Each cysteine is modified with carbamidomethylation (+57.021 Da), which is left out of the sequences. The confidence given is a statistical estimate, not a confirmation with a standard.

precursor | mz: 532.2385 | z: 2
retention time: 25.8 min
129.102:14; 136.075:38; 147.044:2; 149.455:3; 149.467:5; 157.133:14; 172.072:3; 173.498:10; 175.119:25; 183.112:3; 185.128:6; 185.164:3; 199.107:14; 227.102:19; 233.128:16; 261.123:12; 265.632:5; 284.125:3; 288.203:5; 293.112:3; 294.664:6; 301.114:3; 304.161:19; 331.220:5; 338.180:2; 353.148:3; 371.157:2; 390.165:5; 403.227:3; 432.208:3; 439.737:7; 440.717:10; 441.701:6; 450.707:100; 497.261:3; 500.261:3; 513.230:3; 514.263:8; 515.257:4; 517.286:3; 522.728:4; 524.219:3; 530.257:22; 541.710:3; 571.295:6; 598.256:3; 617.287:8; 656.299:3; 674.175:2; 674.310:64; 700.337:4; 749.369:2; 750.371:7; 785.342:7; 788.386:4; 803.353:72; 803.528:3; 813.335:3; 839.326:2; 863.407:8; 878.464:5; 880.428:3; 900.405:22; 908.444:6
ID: YPEGSPEER
Est. probability: 0.99
Chemical formula: C45H66N12O18 | Matched intensity: 70% | Backbone bonds with an ion: 7 of 8 | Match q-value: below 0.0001 | Taxon: Mus musculus
Identified fragments:
129.102:14 n/a; 136.075:38 imm(Y); 147.044:2 n/a; 149.455:3 n/a; 149.467:5 n/a; 157.133:14 n/a; 172.072:3 n/a; 173.498:10 n/a; 175.119:25 y1; 183.112:3 n/a; 185.128:6 n/a; 185.164:3 n/a; 199.107:14 int(PE-CO); 227.102:19 int(PE); 233.128:16 a2; 261.123:12 b2; 265.632:5 y4^2+; 284.125:3 int(PEG); 288.203:5 n/a; 293.112:3 n/a; 294.664:6 n/a; 301.114:3 n/a; 304.161:19 y2; 331.220:5 n/a; 338.180:2 n/a; 353.148:3 n/a; 371.157:2 int(PEGS); 390.165:5 b3; 403.227:3 n/a; 432.208:3 n/a; 439.737:7 n/a; 440.717:10 n/a; 441.701:6 y8-H2O^2+; 450.707:100 y8^2+; 497.261:3 n/a; 500.261:3 n/a; 513.230:3 y4-NH3; 514.263:8 n/a; 515.257:4 n/a; 517.286:3 n/a; 522.728:4 n/a; 524.219:3 n/a; 530.257:22 y4; 541.710:3 n/a; 571.295:6 n/a; 598.256:3 n/a; 617.287:8 y5; 656.299:3 y6-H2O; 674.175:2 n/a; 674.310:64 y6; 700.337:4 n/a; 749.369:2 n/a; 750.371:7 n/a; 785.342:7 y7-H2O; 788.386:4 n/a; 803.353:72 y7; 803.528:3 n/a; 813.335:3 n/a; 839.326:2 n/a; 863.407:8 n/a; 878.464:5 n/a; 880.428:3 n/a; 900.405:22 y8; 908.444:6 n/a

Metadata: Biological source: Mus musculus. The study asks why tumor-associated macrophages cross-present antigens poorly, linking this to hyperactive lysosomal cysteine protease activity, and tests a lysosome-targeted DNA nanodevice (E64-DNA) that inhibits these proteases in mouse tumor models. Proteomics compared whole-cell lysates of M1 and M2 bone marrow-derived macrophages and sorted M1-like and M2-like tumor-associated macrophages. The proteins were cleaved with trypsin. Which instrument and fragmentation? Orbitrap Fusion Lumos and HCD.